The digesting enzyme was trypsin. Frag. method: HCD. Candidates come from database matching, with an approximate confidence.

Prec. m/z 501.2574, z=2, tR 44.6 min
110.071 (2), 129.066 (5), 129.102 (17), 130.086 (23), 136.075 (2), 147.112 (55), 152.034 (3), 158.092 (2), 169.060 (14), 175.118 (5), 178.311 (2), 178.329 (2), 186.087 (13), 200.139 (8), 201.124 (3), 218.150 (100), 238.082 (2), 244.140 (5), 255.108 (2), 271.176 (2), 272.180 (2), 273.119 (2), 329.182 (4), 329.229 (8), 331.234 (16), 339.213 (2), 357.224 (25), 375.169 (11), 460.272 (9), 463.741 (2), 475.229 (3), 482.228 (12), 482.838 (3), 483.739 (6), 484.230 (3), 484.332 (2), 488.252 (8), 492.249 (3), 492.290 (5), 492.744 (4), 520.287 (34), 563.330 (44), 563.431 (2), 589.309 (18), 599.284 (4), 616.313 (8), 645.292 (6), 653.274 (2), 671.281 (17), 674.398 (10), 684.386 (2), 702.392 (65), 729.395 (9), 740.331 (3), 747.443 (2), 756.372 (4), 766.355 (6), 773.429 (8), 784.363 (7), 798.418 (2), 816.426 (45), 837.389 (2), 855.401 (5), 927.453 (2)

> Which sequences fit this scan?
RSIYC[+47.9847]IAK (strong)

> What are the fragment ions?
y1-H2O at 129.10, y1-NH3 at 130.09, immonium Y at 136.08, y1 at 147.11, y2-H2O at 200.14, y2-NH3 at 201.12, y2 at 218.15, b2 at 244.14, a3 at 329.23, y3 at 331.23, b3-H2O at 339.21, b3 at 357.22, y4 at 482.23, parent-H2O++ at 492.25, a4 at 492.29, parent-NH3++ at 492.74, b4 at 520.29, y5 at 645.29, b5-H2O at 653.27, b5 at 671.28, a6 at 756.37, b6-H2O at 766.36, b6 at 784.36, b7-H2O at 837.39, b7 at 855.40

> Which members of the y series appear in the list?
y1, y2, y3, y4 and y5.

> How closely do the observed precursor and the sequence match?
Expected m/z 501.2579; deviation -0.9 ppm.